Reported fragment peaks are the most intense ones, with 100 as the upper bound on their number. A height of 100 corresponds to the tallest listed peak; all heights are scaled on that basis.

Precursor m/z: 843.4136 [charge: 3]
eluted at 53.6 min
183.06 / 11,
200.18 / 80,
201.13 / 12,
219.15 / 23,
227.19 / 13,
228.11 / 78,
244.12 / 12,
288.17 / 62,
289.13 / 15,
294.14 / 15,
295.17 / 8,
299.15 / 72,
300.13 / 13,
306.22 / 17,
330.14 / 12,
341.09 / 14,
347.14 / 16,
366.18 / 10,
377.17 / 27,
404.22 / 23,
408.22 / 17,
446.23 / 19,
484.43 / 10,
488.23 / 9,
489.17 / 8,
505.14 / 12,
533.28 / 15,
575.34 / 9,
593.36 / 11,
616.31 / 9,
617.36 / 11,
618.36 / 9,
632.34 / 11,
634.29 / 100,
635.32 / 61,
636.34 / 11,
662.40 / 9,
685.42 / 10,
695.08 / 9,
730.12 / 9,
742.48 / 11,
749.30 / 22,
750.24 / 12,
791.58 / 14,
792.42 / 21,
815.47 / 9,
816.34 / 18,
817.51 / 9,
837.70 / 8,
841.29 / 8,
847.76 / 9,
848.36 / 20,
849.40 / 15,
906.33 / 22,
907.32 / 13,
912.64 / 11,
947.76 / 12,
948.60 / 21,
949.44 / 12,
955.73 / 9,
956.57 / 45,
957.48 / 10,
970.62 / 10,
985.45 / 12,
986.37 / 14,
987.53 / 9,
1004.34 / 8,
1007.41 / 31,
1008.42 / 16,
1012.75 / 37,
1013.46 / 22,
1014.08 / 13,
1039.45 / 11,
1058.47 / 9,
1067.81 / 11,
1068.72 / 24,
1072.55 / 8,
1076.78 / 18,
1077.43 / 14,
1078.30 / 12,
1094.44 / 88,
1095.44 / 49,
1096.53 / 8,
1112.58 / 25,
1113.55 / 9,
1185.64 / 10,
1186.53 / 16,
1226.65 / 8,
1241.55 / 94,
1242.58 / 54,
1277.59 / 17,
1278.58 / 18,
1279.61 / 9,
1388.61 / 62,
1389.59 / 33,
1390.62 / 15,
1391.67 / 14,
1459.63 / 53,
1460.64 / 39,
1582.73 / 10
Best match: GTFAQLSELHCDKLHVDPENFK (prob. 99%)
Mods: none
Theoretical neutral mass: 2527.2166 Da
Precursor error: +1.0 ppm
Bonds covered: 14 of 21
Precursor neutral mass: 2527.219 Da
Residues whose order the peaks leave open: G1-T2, L6-S7, H10-D12, K13-L14, P18-E19, F21-K22
What each peak is: 288.17 = b3-H2O | 294.14 = y2 | 306.22 = b3 | 377.17 = b4 | 408.22 = y3 | 488.23 = b5-NH3 | 505.14 = b5 | 616.31 = y5-H2O | 634.29 = y5 | 749.30 = y6 | 750.24 = y6 M+1 | 791.58 = y13²⁺ | 816.34 = b8-H2O | 817.51 = b8-H2O M+1 | 837.70 = p-H2O³⁺ | 841.29 = b15²⁺ | 847.76 = y14²⁺ | 848.36 = y7 | 912.64 = y15²⁺ | 985.45 = y8 | 1012.75 = y17²⁺ | 1076.78 = y18²⁺ | 1185.64 = y20²⁺ | 1226.65 = y10

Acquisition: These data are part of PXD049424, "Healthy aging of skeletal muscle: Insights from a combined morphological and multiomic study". Organism: Homo sapiens. The proteins were cleaved with trypsin. Mass spectrometer Orbitrap Fusion Lumos, fragmentation HCD. Fragment tolerance: 0.5 m/z.